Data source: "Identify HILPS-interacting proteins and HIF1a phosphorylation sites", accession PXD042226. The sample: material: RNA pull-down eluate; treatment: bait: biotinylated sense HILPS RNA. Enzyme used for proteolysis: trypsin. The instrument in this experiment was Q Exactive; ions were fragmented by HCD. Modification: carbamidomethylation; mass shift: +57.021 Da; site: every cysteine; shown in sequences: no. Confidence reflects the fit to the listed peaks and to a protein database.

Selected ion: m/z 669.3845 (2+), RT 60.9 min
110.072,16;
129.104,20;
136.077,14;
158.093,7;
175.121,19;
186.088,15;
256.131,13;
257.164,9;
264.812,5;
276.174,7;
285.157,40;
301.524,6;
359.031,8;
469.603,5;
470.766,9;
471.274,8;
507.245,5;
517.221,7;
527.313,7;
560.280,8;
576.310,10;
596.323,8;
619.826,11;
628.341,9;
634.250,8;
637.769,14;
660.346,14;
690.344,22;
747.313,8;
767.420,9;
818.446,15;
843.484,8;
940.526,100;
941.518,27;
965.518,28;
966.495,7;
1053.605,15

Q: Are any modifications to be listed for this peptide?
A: No, there is none to report.

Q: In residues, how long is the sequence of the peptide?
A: 12 residues.

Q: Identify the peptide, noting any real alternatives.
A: {"NAVLPSKPLQDR": "almost certain"}

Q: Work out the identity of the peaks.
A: {"a2": 158.09, "y1": 175.12, "b2": 186.09, "a3": 257.16, "b3": 285.16, "y8++": 470.77, "y9++": 527.31, "y5": 628.34, "y7": 843.48, "y8": 940.53, "y9": 1053.61}

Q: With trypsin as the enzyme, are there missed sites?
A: None.

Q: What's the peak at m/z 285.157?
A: Ion: b3. m/z: 285.157. Corresponds to the first 3 residues (NAV), charge 1+.